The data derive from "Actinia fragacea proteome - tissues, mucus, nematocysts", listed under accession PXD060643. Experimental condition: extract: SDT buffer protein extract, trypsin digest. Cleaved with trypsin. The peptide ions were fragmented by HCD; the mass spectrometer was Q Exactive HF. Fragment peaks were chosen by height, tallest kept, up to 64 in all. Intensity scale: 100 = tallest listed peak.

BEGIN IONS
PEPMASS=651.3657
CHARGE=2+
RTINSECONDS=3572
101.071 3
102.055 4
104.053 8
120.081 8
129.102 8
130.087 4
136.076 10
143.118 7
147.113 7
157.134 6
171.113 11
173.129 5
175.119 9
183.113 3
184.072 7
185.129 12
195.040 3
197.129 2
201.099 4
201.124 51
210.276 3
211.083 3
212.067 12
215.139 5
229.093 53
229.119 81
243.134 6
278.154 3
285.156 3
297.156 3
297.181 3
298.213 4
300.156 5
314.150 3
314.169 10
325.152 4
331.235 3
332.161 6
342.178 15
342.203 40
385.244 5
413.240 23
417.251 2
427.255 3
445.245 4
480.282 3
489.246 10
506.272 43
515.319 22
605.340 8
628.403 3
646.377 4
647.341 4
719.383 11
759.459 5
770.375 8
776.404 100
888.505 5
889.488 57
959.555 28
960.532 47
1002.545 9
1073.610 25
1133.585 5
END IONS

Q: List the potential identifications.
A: VELAIGNVPSFR [0.99]

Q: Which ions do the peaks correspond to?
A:
imm(E) 102.06
imm(F) 120.08
int(IG-CO) 143.12
int(LA-CO) 157.13
int(IG) 171.11
y1 175.12
int(LA) 185.13
int(VP) 197.13
a2 201.12
int(EL-CO) 215.14
b2 229.12
int(EL) 243.13
int(IGN) 285.16
int(LAI) 298.21
int(PSF-H2O) 314.15
int(ELA) 314.17
int(PSF) 332.16
b3 342.20
a4 385.24
b4 413.24
int(ELAI) 427.26
y8^2 445.25
y4-NH3 489.25
y4 506.27
y5 605.34
y6 719.38
y7 776.40
y8 889.49
y9 960.53
y10 1073.61

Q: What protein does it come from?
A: Sodium/potassium-transporting ATPase subunit alpha (LOC116297980, A0A6P8IAD9, Actinia tenebrosa), residues 501 to 512.

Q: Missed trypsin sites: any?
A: No.

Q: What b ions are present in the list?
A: b2, b3 and b4.

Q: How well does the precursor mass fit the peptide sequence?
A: Theoretical m/z = 651.3642, thus error = +2.2 ppm.